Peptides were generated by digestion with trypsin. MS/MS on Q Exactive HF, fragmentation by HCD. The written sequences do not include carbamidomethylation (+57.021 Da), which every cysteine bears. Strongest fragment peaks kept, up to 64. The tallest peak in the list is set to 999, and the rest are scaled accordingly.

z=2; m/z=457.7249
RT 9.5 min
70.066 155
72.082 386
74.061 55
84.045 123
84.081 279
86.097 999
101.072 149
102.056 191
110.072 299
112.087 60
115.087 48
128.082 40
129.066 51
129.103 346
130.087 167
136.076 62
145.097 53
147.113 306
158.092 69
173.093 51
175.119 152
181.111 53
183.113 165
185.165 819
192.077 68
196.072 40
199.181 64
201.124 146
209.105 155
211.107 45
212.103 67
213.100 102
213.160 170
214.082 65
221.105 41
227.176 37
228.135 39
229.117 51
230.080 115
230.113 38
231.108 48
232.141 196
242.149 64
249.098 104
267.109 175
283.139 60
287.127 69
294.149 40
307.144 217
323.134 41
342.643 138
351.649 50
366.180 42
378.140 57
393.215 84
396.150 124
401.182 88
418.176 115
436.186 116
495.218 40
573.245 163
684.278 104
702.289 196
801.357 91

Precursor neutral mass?
That works out to 913.435 Da: (m/z − 1.00728) × 2.

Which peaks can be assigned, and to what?
y1 = 147.113, y2 = 307.144, y3 = 436.186, y4 = 573.245, y4²⁺ = 287.127, y5 = 702.289, y5²⁺ = 351.649, y6 = 801.357, y6²⁺ = 401.182, b2 = 213.160, y1-H2O = 129.103, y1-NH3 = 130.087, y3-H2O = 418.176, y5-H2O = 684.278, y5-H2O²⁺ = 342.643, a2 = 185.165, int. VE-CO = 201.124, int. VE-H2O = 211.107, int. VE = 229.117, int. EH-H2O = 249.098, int. EH = 267.109, int. VEH = 366.180, int. EHE-H2O = 378.140, int. EHE = 396.150, int. VEHE = 495.218, imm V = 72.082, imm E-H2O = 84.045, imm K-NH3 = 84.081, imm L/I = 86.097, imm E = 102.056, imm H = 110.072

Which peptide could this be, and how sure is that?
LVEHECK
Match confidence: 99%

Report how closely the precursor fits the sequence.
We calculate m/z 457.7237, so the error is +2.7 ppm.

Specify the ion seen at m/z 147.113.
Peak m/z 147.113 -> y1: the last residue (K), charge 1+.